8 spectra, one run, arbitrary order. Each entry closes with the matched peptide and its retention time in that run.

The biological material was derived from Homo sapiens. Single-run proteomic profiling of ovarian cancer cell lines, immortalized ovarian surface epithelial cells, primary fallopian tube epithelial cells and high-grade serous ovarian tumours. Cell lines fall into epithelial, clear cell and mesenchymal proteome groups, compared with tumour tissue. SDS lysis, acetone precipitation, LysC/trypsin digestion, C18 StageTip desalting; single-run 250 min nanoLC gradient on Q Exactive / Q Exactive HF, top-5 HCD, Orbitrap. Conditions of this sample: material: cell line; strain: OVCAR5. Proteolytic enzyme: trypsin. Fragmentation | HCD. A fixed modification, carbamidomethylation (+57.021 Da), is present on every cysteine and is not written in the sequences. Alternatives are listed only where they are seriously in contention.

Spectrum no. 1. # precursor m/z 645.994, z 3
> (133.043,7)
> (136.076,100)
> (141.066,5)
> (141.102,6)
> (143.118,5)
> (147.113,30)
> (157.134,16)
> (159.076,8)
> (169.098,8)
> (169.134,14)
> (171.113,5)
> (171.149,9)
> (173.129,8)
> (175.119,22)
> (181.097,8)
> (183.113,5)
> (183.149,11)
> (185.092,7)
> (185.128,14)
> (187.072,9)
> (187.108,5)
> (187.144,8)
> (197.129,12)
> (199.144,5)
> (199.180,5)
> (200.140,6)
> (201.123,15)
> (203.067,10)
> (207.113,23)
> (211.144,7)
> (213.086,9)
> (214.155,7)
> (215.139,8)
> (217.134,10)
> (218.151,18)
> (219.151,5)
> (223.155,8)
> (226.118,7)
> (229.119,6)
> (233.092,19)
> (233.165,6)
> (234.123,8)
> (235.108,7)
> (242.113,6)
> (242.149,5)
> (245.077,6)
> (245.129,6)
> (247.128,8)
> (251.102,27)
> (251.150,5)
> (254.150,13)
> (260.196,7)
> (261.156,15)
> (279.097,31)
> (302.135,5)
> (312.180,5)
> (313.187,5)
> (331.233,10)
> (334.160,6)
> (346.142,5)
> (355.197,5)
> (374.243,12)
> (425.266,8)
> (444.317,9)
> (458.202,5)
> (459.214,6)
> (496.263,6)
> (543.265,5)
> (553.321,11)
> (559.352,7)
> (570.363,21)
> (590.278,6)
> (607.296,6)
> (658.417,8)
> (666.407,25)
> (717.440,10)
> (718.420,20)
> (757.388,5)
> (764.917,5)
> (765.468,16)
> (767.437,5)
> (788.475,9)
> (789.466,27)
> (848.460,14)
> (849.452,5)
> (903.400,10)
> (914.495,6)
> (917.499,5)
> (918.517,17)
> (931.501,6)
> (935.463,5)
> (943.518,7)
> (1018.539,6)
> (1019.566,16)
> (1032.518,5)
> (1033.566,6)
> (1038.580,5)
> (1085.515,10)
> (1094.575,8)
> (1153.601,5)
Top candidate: YDEPNRQPFMVDILAK
Est. probability: 99%
Peak assignments: y1 at 147.113, y2 at 218.151, y3 at 331.233, y4 at 444.317, y5 at 559.352, y6 at 658.417, y7 at 789.466, y9 at 1033.566, y13++ at 764.917, b2 at 279.097, b7 at 903.400, y2-H2O at 200.140, y2-NH3 at 201.123, y8-H2O at 918.517, a2 at 251.102, internal-MVD at 346.142, internal-PNRQ at 496.263, Y immonium at 136.076, y2 M+1 at 219.151
RT: 152.6 min

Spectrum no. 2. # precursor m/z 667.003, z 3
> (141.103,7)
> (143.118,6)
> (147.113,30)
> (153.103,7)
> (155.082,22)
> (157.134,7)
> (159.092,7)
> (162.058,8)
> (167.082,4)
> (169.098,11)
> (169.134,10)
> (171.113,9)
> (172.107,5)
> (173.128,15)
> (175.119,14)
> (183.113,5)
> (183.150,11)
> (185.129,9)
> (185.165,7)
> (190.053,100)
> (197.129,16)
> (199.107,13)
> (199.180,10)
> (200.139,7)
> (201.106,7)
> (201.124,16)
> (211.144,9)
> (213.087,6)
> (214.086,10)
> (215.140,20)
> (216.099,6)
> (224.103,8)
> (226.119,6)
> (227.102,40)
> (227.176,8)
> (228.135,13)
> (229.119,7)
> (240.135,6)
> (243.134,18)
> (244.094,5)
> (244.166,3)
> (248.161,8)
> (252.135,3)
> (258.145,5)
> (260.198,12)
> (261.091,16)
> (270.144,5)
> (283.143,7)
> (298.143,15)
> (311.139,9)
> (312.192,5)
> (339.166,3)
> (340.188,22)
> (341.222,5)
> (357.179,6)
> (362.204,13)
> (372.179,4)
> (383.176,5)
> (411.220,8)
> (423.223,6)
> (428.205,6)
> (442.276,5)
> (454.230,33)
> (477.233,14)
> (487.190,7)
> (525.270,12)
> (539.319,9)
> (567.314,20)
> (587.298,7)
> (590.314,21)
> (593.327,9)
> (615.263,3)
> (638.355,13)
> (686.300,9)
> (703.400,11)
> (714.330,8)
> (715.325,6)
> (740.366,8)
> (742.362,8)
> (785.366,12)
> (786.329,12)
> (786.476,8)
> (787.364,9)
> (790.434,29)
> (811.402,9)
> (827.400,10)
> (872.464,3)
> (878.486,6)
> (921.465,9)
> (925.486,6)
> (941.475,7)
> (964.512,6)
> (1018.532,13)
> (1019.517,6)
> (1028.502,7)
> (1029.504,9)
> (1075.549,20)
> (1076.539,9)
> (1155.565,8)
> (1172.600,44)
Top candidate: [Acetyl]-M[Oxidation]APEINLPGPMSLIDNTK
Est. probability: 99%
Peak assignments: y1 at 147.113, y2 at 248.161, y3 at 362.204, y4 at 477.233, y5 at 590.314, y6 at 703.400, y7 at 790.434, y8 at 921.465, y9 at 1018.532, y10 at 1075.549, y11 at 1172.600, b1 at 190.053, b2 at 261.091, b4 at 487.190, b7 at 827.400, y11-NH3 at 1155.565, a1 at 162.058, internal-PGP at 252.135, internal-APE at 298.143, internal-EIN-H2O at 339.166, internal-PEI at 340.188, internal-INL at 341.222, internal-EIN at 357.179, internal-PGPM at 383.176, internal-PEIN at 454.230, internal-PEINL at 567.314
RT: 230.0 min

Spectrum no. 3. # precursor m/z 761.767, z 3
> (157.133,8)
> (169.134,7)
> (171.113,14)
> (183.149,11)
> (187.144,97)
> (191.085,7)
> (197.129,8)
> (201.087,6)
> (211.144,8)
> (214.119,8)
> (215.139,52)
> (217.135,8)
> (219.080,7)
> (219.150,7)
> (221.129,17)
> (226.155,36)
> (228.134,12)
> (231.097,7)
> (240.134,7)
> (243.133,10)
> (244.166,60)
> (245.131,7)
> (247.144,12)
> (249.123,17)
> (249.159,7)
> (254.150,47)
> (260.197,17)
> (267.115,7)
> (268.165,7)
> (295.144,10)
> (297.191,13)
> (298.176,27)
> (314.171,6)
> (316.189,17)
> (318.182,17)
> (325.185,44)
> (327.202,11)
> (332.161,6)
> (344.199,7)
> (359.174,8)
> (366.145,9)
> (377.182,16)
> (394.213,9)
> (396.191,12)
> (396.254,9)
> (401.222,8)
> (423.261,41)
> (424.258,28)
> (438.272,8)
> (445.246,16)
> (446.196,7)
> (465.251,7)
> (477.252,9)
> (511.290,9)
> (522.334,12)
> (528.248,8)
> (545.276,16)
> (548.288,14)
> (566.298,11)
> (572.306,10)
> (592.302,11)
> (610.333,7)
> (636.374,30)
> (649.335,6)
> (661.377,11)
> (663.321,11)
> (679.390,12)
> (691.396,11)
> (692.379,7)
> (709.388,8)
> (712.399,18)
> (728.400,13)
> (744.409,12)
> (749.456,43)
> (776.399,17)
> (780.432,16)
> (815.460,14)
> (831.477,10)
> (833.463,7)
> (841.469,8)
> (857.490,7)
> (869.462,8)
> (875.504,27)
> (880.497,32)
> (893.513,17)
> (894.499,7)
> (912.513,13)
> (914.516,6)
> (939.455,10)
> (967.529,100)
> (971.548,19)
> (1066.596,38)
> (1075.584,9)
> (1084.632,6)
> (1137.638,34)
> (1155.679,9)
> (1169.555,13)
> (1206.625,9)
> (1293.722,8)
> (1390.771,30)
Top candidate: TLTFFVALPGVAVSMLNVYLK
Est. probability: 99%
Peak assignments: y2 at 260.197, y3 at 423.261, y4 at 522.334, y5 at 636.374, y6 at 749.456, y7 at 880.497, y8 at 967.529, y9 at 1066.596, y10 at 1137.638, y12 at 1293.722, y13 at 1390.771, b2 at 215.139, b3 at 316.189, b5 at 610.333, b6 at 709.388, b7 at 780.432, b8 at 893.513, b2-H2O at 197.129, b3-H2O at 298.176, b4-H2O at 445.246, b8-H2O at 875.504, a2 at 187.144, internal-VA at 171.113, internal-LP-CO at 183.149, internal-SM-CO at 191.085, internal-LP at 211.144, internal-NV at 214.119, internal-ML-CO at 217.135, internal-SM at 219.080, internal-FV-CO at 219.150, internal-TF-CO at 221.129, internal-LN at 228.134, internal-ML at 245.131, internal-FV at 247.144, internal-TF at 249.123, internal-PGV at 254.150, internal-LPG at 268.165, internal-FF at 295.144, internal-FVA at 318.182, internal-PGVA at 325.185, internal-LNV at 327.202, internal-SML at 332.161, internal-MLN at 359.174, internal-NVY at 377.182, internal-FFV at 394.213, internal-TFF at 396.191, internal-PGVAV at 424.258, internal-FFVA at 465.251, internal-PGVAVS at 511.290
RT: 251.9 min

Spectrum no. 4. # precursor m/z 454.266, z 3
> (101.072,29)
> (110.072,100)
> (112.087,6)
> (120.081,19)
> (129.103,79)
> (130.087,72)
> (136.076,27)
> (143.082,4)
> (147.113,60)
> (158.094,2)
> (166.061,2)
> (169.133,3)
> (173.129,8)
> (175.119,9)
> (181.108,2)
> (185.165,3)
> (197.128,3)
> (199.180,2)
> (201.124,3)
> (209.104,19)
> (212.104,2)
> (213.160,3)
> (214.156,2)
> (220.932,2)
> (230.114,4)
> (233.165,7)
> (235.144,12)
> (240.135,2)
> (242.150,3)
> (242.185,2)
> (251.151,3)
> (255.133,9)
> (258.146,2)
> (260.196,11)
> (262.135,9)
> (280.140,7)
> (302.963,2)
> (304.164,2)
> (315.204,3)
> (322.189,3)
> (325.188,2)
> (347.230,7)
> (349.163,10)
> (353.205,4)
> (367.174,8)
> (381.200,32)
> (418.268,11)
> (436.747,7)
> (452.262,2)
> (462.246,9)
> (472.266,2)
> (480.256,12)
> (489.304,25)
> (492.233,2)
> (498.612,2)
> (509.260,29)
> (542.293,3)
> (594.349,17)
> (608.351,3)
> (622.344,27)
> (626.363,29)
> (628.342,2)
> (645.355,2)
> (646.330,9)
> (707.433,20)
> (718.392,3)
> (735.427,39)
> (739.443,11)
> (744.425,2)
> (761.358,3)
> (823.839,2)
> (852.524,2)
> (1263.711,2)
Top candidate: RSHQLIHAASLK
Est. probability: 99%
Peak assignments: y1 at 147.113, y2 at 260.196, y3 at 347.230, y4 at 418.268, y5 at 489.304, y6 at 626.363, y7 at 739.443, y8 at 852.524, b3 at 381.200, b4 at 509.260, b4++ at 255.133, b5 at 622.344, b6 at 735.427, b7++ at 436.747, b8++ at 472.266, y1-H2O at 129.103, y1-NH3 at 130.087, y2-H2O at 242.185, y4-NH3++ at 201.124, y6-H2O at 608.351, b4-NH3 at 492.233, b10-H2O++ at 542.293, a3 at 353.205, a5 at 594.349, a6 at 707.433, internal-AA at 143.082, internal-HA-CO at 181.108, internal-HA at 209.104, internal-AAS-H2O at 212.104, internal-QL-CO at 214.156, internal-AAS at 230.114, internal-QL at 242.150, internal-IH at 251.151, internal-HAA at 280.140, internal-IHA at 322.189, internal-HAAS at 367.174, Q immonium at 101.072, H immonium at 110.072, R-NH3 immonium at 112.087
RT: 27.9 min

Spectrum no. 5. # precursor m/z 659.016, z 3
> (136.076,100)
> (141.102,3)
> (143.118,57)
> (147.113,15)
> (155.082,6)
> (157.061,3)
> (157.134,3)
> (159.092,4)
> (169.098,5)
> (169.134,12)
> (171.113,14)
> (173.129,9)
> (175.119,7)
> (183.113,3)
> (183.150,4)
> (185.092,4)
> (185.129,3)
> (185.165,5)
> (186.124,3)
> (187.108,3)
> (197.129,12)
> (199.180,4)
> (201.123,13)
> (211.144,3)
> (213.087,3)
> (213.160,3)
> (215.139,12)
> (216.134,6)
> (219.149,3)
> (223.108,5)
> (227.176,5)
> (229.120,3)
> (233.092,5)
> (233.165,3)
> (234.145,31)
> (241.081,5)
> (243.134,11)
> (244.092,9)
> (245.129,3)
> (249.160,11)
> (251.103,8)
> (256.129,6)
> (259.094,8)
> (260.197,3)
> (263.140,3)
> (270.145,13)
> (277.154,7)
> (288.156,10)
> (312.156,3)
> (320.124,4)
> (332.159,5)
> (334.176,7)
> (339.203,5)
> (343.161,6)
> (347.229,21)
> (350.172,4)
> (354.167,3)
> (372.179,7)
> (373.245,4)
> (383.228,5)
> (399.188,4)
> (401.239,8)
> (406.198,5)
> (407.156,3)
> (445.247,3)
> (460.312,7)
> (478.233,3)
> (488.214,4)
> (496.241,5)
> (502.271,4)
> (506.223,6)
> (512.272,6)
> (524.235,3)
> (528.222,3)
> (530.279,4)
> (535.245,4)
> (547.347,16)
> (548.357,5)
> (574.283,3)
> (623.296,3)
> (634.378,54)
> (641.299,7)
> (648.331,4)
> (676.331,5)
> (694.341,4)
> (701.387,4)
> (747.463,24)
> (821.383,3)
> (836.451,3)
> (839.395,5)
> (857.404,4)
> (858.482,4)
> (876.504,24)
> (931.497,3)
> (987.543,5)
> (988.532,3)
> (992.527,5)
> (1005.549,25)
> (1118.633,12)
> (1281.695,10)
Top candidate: GIYSSSVYLEEISSIISK
Est. probability: 99%
Peak assignments: y1 at 147.113, y2 at 234.145, y3 at 347.229, y4 at 460.312, y5 at 547.347, y6 at 634.378, y7 at 747.463, y8 at 876.504, y9 at 1005.549, y10 at 1118.633, y11 at 1281.695, b2 at 171.113, b3 at 334.176, b7 at 694.341, b8 at 857.404, y2-H2O at 216.134, y9-H2O at 987.543, b7-H2O at 676.331, b8-H2O at 839.395, a2 at 143.118, internal-SV-H2O at 169.098, internal-IS-CO at 173.129, internal-IS-H2O at 183.113, internal-SV at 187.108, internal-II-CO at 199.180, internal-IS at 201.123, internal-LE-CO at 215.139, internal-YS-CO at 223.108, internal-II at 227.176, internal-YS-H2O at 233.092, internal-EE-H2O at 241.081, internal-LE at 243.134, internal-IY-CO at 249.160, internal-YS at 251.103, internal-EE at 259.094, internal-VY at 263.140, internal-ISS-H2O at 270.145, internal-IY at 277.154, internal-ISS at 288.156, internal-SVY-H2O at 332.159, internal-SVY at 350.172, internal-LEE-H2O at 354.167, internal-LEE at 372.179, internal-ISSI at 401.239, internal-YLE at 406.198, Y immonium at 136.076
RT: 231.0 min

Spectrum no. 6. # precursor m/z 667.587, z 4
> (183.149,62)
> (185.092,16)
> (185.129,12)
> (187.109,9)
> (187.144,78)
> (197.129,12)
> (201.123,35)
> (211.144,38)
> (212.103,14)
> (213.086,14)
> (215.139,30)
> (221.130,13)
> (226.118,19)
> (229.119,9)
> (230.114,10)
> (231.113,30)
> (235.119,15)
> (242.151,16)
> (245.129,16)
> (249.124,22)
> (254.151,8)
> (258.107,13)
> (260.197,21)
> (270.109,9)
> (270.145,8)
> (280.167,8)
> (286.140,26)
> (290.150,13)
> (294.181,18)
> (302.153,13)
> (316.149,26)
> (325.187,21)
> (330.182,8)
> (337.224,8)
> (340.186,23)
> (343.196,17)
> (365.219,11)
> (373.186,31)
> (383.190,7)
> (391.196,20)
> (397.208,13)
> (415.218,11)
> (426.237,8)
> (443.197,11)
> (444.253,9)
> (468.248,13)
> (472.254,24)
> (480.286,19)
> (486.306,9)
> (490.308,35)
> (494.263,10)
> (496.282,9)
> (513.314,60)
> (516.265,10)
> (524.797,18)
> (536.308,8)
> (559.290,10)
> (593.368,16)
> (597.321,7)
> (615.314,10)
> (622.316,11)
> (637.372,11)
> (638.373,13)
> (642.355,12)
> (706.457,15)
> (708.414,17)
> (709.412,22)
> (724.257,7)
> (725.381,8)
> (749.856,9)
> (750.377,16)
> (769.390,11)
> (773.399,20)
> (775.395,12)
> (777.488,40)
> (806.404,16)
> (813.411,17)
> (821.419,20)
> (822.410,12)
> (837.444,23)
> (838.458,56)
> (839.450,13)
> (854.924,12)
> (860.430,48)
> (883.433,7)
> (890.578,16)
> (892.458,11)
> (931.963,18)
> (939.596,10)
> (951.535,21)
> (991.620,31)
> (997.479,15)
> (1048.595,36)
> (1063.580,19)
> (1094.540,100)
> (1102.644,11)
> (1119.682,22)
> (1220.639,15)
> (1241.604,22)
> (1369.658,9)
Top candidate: AAFTVSLDPGPLEQFPHSMEPQLR
Est. probability: 99%
Peak assignments: y4 at 513.314, y5 at 642.355, y6 at 773.399, y7 at 860.430, y8 at 997.479, y9 at 1094.540, y10 at 1241.604, y11 at 1369.658, y12++ at 749.856, y13++ at 806.404, y14++ at 854.924, y15++ at 883.433, y16++ at 931.963, b3 at 290.150, b4 at 391.196, y4-NH3 at 496.282, b4-H2O at 373.186, b5-H2O at 472.254, b6-H2O at 559.290, internal-DPG at 270.109, internal-SLD at 316.149, internal-PLE at 340.186, internal-PGPL at 365.219, internal-LDPG at 383.190, internal-GPLE at 397.208, internal-VSLD at 415.218, internal-PGPLE at 494.263, internal-PLEQF at 615.314, internal-PGPLEQ at 622.316
RT: 206.8 min

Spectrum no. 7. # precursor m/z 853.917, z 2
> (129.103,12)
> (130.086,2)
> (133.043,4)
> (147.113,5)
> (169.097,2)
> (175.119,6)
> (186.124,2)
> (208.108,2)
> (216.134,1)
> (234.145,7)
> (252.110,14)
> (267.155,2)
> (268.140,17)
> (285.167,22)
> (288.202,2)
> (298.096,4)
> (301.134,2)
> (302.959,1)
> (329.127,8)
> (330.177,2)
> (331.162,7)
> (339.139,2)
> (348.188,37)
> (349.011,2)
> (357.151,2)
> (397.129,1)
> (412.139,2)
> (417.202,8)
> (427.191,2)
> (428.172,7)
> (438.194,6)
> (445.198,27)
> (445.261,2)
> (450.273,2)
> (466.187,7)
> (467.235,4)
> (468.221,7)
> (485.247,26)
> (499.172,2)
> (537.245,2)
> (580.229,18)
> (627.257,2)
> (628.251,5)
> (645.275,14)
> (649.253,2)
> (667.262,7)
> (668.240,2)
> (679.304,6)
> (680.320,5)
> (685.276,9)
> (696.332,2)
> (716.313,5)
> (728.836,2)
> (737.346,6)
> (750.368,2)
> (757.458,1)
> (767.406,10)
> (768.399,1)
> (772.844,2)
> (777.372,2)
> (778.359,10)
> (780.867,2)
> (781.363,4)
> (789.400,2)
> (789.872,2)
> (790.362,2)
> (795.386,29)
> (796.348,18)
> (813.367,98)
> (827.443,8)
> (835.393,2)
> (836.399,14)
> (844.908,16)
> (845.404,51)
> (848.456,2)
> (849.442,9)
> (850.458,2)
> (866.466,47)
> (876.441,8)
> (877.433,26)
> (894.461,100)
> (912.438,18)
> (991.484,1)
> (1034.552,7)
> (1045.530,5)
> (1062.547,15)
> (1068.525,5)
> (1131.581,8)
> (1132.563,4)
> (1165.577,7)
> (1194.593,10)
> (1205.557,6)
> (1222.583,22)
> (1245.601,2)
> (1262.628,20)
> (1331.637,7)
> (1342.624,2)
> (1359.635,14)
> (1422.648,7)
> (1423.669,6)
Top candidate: QRCPPGVVPACHNSK
Est. probability: 99%
Peak assignments: y1 at 147.113, y2 at 234.145, y3 at 348.188, y4 at 485.247, y5 at 645.275, y6 at 716.313, y7 at 813.367, y8 at 912.438, y10 at 1068.525, y11 at 1165.577, y12 at 1262.628, y13 at 1422.648, b2 at 285.167, b3 at 445.198, b7 at 795.386, b8 at 894.461, b10 at 1062.547, b11 at 1222.583, b12 at 1359.635, b12++ at 680.320, b13++ at 737.346, b14++ at 780.867, y1-H2O at 129.103, y1-NH3 at 130.086, y2-H2O at 216.134, y3-H2O at 330.177, y3-NH3 at 331.162, y4-H2O at 467.235, y4-NH3 at 468.221, y5-NH3 at 628.251, y7-NH3 at 796.348, y12-NH3 at 1245.601, b2-H2O at 267.155, b2-NH3 at 268.140, b3-H2O at 427.191, b3-NH3 at 428.172, b6-NH3 at 679.304, b7-NH3 at 778.359, b8-NH3 at 877.433, b10-NH3 at 1045.530, b11-NH3 at 1205.557, b12-NH3 at 1342.624, b13-NH3++ at 728.836, a3 at 417.202, a8 at 866.466, a10 at 1034.552, a11 at 1194.593, a12 at 1331.637, prec-H2O++ at 844.908, prec-NH3++ at 845.404, internal-PA at 169.097, internal-HN at 252.110, internal-CH at 298.096, internal-PAC at 329.127, internal-HNS at 339.139, internal-CHN at 412.139, internal-PPGVV at 450.273, internal-PACH at 466.187, internal-CHNS at 499.172, internal-PACHN at 580.229, internal-PACHNS at 667.262, C(cam) immonium at 133.043
RT: 25.3 min

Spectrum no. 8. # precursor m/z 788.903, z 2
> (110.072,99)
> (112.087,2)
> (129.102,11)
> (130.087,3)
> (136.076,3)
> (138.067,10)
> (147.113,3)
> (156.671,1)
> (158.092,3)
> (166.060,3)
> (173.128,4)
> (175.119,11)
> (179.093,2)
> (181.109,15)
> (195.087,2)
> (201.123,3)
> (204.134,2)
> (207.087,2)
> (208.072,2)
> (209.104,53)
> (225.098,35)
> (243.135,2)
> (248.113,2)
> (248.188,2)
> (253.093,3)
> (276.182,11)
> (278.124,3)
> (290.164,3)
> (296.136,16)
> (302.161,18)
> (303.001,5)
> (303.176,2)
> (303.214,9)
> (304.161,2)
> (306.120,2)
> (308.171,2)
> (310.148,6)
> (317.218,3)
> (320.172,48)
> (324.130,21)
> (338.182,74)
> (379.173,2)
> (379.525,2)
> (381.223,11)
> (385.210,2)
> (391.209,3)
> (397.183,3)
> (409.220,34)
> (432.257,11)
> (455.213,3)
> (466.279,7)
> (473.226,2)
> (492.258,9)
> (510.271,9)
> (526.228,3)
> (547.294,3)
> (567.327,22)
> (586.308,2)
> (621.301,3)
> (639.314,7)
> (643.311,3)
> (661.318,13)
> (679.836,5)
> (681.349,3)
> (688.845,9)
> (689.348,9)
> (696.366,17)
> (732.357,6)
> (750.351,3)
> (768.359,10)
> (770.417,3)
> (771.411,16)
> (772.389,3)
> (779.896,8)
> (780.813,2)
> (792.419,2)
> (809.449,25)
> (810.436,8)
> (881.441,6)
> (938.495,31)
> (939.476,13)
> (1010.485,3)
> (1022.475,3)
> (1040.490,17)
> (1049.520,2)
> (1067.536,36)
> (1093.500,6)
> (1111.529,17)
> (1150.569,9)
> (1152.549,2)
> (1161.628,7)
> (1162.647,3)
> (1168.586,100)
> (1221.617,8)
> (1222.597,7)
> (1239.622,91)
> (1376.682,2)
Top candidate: ISHATEELETYRK
Est. probability: 99%
Peak assignments: y1 at 147.113, y2 at 303.214, y3 at 466.279, y4 at 567.327, y5 at 696.366, y6 at 809.449, y7 at 938.495, y8 at 1067.536, y9 at 1168.586, y10 at 1239.622, y11 at 1376.682, y11++ at 688.845, y12++ at 732.357, b2 at 201.123, b3 at 338.182, b4 at 409.220, b5 at 510.271, b6 at 639.314, b7 at 768.359, b8 at 881.441, b9 at 1010.485, b10 at 1111.529, y1-H2O at 129.102, y1-NH3 at 130.087, y6-NH3 at 792.419, y8-H2O at 1049.520, y9-H2O at 1150.569, y10-H2O at 1221.617, y10-NH3 at 1222.597, y11-H2O++ at 679.836, b3-H2O at 320.172, b4-H2O at 391.209, b5-H2O at 492.258, b6-H2O at 621.301, b7-H2O at 750.351, a2 at 173.128, a4 at 381.223, prec-H2O++ at 779.896, internal-HA-CO at 181.109, internal-SH-H2O at 207.087, internal-HA at 209.104, internal-SH at 225.098, internal-EL at 243.135, internal-SHA-H2O at 278.124, internal-SHA at 296.136, internal-SHAT at 397.183, internal-TEEL at 473.226, H immonium at 110.072, R-NH3 immonium at 112.087, Y immonium at 136.076, y11++ M+1 at 689.348
RT: 33.9 min